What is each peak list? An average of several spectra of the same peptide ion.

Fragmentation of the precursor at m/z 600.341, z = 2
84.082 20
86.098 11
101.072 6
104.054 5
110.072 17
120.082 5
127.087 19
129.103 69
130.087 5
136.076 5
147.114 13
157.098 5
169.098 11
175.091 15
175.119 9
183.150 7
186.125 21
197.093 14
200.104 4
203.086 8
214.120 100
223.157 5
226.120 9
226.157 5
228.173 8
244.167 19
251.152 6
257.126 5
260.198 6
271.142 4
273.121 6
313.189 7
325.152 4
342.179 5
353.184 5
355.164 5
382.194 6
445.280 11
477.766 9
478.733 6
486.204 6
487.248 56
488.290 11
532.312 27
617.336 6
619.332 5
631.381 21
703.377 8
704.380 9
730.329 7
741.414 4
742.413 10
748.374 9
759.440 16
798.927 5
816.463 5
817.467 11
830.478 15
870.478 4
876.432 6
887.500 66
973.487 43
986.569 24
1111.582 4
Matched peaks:
y_1: 147.114
y_2: 260.198
y_4: 445.280
y_5: 532.312
y_6: 631.381
y_7: 759.440
y_8: 830.478
y_9: 887.500
y_10: 986.569
b_2: 214.120
b_3: 313.189
y_1-H2O: 129.103
y_1-NH3: 130.087
y_7-NH3: 742.413
y_9-NH3: 870.478
b_2-NH3: 197.093
b_4-NH3: 353.184
a_2: 186.125
internal VG: 157.098
internal AQ: 200.104
internal GAQ: 257.126
internal NVG: 271.142
internal SGQ: 273.121
internal NVGA: 342.179
imm. K-NH3: 84.082
imm. L/I: 86.098
imm. Q: 101.072
Match: VNVGAQVSGQLK
ID confidence: 99%
Close rivals: n/a
Modified residues: none
Chemical formula: C51H90N16O17
Intensity explained: 57%
Order not fixed by the main ion series: V1-N2, G9-Q10

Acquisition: Origin (species): Escherichia coli. Method used for fragmentation: HCD.